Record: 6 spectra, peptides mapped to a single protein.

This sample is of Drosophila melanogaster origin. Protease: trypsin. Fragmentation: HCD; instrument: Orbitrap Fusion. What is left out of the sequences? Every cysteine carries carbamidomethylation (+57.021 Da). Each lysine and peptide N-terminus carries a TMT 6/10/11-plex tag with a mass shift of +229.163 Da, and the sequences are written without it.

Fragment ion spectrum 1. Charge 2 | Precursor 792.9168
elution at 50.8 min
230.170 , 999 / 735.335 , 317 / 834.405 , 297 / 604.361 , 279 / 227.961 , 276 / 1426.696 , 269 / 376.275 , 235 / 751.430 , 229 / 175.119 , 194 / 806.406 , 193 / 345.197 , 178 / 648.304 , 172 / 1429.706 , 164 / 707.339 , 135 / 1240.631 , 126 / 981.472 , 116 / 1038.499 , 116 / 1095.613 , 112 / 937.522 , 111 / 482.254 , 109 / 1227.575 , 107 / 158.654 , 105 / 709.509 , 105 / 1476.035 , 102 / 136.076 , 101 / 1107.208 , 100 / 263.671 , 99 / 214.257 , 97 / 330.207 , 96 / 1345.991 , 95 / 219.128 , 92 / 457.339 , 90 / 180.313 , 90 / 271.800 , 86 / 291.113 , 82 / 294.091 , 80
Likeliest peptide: DSSESVFGGNK
Probability correct: 99%
Fragment matches: 230.170 tag ion; 345.197 b1; 376.275 y1; 604.361 y4; 648.304 b4; 707.339 a5; 735.335 b5; 751.430 y5; 806.406 a6; 834.405 b6; 937.522 y7; 981.472 b7; 1038.499 b8; 1240.631 y10

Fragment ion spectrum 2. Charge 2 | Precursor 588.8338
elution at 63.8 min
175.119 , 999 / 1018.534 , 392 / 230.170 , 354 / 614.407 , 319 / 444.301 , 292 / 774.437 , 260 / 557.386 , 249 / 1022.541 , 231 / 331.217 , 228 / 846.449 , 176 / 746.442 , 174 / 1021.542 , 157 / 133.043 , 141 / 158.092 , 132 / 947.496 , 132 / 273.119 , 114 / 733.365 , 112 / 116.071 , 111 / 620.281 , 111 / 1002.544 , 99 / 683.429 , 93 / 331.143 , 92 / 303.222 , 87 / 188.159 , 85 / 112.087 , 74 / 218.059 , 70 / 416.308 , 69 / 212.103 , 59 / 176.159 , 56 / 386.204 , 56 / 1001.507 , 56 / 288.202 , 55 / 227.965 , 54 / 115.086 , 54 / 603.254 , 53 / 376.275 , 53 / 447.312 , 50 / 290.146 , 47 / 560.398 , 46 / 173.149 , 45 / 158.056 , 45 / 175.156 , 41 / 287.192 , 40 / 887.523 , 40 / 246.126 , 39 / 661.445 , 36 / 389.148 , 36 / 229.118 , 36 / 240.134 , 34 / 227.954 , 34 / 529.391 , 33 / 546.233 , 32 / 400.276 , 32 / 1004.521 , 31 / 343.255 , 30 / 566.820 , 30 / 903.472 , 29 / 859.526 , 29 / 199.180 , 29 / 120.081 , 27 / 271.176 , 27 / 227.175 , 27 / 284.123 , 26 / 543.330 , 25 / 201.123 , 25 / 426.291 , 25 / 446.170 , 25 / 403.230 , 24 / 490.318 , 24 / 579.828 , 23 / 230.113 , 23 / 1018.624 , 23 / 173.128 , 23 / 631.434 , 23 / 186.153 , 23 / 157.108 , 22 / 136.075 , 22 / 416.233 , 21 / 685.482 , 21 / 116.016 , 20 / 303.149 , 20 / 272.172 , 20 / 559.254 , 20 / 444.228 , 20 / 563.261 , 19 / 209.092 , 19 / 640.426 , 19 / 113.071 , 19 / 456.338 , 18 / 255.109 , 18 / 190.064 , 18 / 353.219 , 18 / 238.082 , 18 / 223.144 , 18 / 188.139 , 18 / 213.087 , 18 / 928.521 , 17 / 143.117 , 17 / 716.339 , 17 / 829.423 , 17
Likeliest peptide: TLLGCLDR
Probability correct: 99%
Fragment matches: 112.087 immonium R-NH3; 133.043 immonium C(cam); 157.108 y1-H2O; 158.092 y1-NH3; 175.119 y1; 190.064 internal GC-CO; 199.180 internal LL-CO; 201.123 internal LD-CO; 218.059 internal GC; 227.175 internal LL; 229.118 internal LD; 230.170 tag ion; 273.119 y2-NH3; 290.146 y2; 303.222 a1; 331.143 internal LGC; 331.217 b1; 386.204 y3-NH3; 389.148 internal CLD; 403.230 y3; 416.308 a2; 426.291 b2-H2O; 444.228 internal LLGC; 444.301 b2; 446.170 internal GCLD; 529.391 a3; 546.233 y4-NH3; 557.386 b3; 563.261 y4; 579.828 precursor-H2O++; 603.254 y5-NH3; 614.407 b4; 620.281 y5; 716.339 y6-NH3; 733.365 y6; 746.442 a5; 774.437 b5; 829.423 y7-NH3; 846.449 y7; 859.526 a6; 887.523 b6; 1002.544 b7

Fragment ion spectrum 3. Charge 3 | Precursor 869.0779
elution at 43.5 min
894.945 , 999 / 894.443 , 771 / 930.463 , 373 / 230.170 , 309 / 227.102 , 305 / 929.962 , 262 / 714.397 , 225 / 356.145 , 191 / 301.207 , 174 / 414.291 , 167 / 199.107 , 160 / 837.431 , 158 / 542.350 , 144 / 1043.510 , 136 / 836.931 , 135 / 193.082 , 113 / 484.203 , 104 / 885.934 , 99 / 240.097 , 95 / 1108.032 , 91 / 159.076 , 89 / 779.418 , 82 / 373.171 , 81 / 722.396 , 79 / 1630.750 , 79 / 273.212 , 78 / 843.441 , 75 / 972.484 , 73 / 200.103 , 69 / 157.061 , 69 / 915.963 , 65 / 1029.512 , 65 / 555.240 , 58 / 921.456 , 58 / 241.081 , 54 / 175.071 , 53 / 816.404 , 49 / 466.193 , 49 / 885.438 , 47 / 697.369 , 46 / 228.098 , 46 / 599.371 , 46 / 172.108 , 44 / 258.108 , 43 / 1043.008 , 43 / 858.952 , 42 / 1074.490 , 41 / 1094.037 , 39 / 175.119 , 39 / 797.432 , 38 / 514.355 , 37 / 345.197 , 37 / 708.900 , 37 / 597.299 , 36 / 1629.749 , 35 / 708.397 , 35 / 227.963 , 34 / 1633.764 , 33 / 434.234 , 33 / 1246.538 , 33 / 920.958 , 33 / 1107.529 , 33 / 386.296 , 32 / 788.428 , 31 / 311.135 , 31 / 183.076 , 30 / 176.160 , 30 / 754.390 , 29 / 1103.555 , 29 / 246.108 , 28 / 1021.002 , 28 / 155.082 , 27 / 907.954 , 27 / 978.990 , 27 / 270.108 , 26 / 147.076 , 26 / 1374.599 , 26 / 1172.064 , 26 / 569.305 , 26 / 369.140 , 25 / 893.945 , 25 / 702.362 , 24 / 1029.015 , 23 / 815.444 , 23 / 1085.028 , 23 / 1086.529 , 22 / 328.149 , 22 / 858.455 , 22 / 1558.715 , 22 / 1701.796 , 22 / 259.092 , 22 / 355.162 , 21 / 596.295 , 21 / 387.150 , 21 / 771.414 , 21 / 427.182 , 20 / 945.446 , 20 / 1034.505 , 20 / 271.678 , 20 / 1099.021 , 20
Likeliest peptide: ALQGDEENKNDDAPEEQASS
Probability correct: 99%
Fragment matches: 175.071 y2-H2O; 193.082 y2; 230.170 tag ion; 246.108 y3-H2O; 273.212 a1; 301.207 b1; 356.145 internal PEE; 369.140 internal EEQ-H2O; 386.296 a2; 387.150 internal EEQ; 414.291 b2; 427.182 internal APEE; 484.203 internal PEEQ; 514.355 a3; 542.350 b3; 555.240 internal PEEQA; 599.371 b4; 697.369 b5-NH3; 702.362 internal KNDD; 714.397 b5; 722.396 b9++; 779.418 b10++; 815.444 a6; 836.931 b11++; 837.431 b11++ 13C; 843.441 b6; 885.438 b12-H2O++; 885.934 b12-NH3++; 894.443 b12++; 894.945 b12++ 13C; 920.958 b13-H2O++; 921.456 b13-NH3++; 929.962 b13++; 930.463 b13++ 13C; 972.484 b7; 1034.505 b15-NH3++; 1043.008 b15++; 1086.529 b8; 1099.021 b16-NH3++; 1107.529 b16++; 1633.764 y13

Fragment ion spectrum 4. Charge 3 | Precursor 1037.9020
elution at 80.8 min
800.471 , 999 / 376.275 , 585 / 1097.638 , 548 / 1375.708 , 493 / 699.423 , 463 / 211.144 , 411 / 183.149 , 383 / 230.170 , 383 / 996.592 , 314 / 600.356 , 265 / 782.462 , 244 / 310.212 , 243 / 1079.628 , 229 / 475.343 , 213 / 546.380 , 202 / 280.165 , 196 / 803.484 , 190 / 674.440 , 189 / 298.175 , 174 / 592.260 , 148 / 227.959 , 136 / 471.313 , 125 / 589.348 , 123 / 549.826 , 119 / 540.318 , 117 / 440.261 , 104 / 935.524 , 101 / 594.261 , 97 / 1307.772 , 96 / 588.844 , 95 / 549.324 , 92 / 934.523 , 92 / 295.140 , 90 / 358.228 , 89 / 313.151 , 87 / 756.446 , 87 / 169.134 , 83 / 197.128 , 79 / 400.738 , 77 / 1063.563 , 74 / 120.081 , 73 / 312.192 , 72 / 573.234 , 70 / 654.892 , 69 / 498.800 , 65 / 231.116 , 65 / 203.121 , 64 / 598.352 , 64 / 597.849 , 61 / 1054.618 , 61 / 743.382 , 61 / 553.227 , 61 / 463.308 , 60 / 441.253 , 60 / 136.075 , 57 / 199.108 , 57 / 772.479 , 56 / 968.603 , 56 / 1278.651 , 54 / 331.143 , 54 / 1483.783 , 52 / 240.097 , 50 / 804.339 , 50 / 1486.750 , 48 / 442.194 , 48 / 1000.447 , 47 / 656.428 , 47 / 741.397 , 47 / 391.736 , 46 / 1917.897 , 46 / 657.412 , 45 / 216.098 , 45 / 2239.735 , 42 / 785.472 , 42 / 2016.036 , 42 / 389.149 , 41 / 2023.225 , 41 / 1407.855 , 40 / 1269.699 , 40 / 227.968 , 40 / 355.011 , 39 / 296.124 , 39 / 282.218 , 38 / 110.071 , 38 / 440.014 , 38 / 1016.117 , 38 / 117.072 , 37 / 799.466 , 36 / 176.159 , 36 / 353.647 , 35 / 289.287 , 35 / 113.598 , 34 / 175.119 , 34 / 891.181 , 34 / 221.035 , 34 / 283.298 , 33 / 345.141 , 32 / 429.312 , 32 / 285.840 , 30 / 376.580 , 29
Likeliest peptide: QLEVTPVTPIVMAQPSQEMEQAVK
Probability correct: 99%
Fragment matches: 169.134 internal PV-CO; 183.149 internal PI-CO; 197.128 internal PV; 199.108 internal TP; 203.121 internal VM-CO; 211.144 internal PI; 216.098 internal SQ; 230.170 tag ion; 231.116 internal VM; 280.165 internal VTP-H2O; 295.140 internal QPS-H2O; 298.175 internal VTP; 310.212 internal PIV; 312.192 internal TPI; 313.151 internal QPS; 331.143 internal MAQ; 345.141 internal SQE; 358.228 b1; 376.275 y1; 389.149 internal QEM; 441.253 internal PIVM; 442.194 internal PSQE; 471.313 b2; 475.343 y2; 546.380 y3; 573.234 internal PSQEM; 600.356 b3; 656.428 y4-H2O; 657.412 y4-NH3; 674.440 y4; 699.423 b4; 743.382 y11-H2O++; 772.479 a5; 782.462 b5-H2O; 785.472 y5-H2O; 800.471 b5; 803.484 y5; 934.523 y6; 935.524 y6 13C; 968.603 a7; 996.592 b7; 1063.563 y7; 1079.628 b8-H2O; 1097.638 b8; 1278.651 y9; 1307.772 b10; 1375.708 y10; 1486.750 y11-NH3

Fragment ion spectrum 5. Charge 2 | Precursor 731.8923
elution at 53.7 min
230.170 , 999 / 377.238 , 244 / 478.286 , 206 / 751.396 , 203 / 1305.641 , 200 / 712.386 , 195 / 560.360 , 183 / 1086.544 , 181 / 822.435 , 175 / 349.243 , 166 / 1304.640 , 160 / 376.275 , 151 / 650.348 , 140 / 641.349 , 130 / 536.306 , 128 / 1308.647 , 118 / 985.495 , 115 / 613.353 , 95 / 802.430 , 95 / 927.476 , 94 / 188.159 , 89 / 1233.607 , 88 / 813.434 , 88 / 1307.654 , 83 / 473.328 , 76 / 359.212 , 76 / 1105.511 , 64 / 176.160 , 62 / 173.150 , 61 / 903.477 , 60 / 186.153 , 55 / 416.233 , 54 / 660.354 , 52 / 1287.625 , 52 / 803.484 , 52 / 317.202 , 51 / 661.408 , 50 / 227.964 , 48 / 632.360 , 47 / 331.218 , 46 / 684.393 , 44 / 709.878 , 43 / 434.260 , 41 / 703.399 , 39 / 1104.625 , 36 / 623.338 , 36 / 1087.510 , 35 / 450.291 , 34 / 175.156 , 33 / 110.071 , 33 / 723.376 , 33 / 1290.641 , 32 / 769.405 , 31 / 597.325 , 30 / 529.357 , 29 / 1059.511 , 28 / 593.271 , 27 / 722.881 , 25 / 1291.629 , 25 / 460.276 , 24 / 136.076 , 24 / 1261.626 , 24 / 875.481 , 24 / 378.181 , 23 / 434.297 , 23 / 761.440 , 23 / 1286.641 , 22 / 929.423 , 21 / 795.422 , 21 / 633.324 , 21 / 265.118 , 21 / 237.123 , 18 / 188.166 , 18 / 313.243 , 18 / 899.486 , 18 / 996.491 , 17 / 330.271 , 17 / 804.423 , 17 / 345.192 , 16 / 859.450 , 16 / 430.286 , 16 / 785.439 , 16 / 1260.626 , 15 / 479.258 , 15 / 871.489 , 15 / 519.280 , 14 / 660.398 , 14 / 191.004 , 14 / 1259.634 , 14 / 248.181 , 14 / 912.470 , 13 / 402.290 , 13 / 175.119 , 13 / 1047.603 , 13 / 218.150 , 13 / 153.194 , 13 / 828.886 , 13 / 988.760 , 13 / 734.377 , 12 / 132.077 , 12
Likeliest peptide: FTYATNCK
Probability correct: 99%
Fragment matches: 136.076 immonium Y; 230.170 tag ion; 349.243 a1; 376.275 y1; 377.238 b1; 450.291 a2; 460.276 b2-H2O; 478.286 b2; 519.280 y2-NH3; 536.306 y2; 613.353 a3; 623.338 b3-H2O; 633.324 y3-NH3; 641.349 b3; 650.348 y3; 684.393 a4; 712.386 b4; 722.881 precursor-H2O++; 723.376 precursor-NH3++; 751.396 y4; 785.439 a5; 795.422 b5-H2O; 804.423 y5-H2O; 813.434 b5; 822.435 y5; 899.486 a6; 927.476 b6; 985.495 y6; 1059.511 a7; 1086.544 y7; 1087.510 b7

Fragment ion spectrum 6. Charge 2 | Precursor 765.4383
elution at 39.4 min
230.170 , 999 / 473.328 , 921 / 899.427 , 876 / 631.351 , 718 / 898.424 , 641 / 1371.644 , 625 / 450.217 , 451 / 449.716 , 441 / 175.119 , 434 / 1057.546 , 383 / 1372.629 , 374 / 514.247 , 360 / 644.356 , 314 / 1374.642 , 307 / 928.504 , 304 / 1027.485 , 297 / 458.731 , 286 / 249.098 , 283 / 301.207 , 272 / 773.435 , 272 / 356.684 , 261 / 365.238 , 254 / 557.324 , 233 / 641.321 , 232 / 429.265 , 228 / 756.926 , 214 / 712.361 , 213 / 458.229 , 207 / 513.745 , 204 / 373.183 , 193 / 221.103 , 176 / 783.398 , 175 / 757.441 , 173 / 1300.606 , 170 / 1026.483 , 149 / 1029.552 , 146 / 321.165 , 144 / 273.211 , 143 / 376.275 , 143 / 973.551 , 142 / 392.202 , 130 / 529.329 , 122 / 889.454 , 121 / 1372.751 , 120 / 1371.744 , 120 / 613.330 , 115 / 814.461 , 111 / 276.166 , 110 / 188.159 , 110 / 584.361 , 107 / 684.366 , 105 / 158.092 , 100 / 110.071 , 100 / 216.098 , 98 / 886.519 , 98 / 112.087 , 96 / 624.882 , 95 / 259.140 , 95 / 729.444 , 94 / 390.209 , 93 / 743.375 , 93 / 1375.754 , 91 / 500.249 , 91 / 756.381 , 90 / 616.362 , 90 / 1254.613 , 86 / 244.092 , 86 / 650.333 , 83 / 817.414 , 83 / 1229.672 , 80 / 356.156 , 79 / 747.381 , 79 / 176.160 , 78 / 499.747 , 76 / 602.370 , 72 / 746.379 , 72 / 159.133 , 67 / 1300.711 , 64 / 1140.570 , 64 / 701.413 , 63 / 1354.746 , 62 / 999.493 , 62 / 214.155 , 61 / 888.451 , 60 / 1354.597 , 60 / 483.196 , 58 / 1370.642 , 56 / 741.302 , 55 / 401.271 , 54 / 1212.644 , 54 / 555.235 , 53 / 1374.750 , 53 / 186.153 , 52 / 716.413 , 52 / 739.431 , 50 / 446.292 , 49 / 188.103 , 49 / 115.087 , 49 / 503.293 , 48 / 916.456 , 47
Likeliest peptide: AQQSIGNEPK
Probability correct: 99%
Fragment matches: 230.170 tag ion; 273.211 a1; 301.207 b1; 376.275 y1; 401.271 a2; 429.265 b2; 473.328 y2; 529.329 a3; 557.324 b3; 584.361 y3-H2O; 602.370 y3; 616.362 a4; 644.356 b4; 716.413 y4; 729.444 a5; 739.431 b5-H2O; 756.926 precursor-NH3++; 757.441 b5; 773.435 y5; 814.461 b6; 886.519 y6; 928.504 b7; 973.551 y7; 1029.552 a8; 1057.546 b8; 1212.644 y9-NH3; 1229.672 y9

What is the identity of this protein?
E3 SUMO-protein ligase RanBP2 (Nup358, A0A0B4K7J2).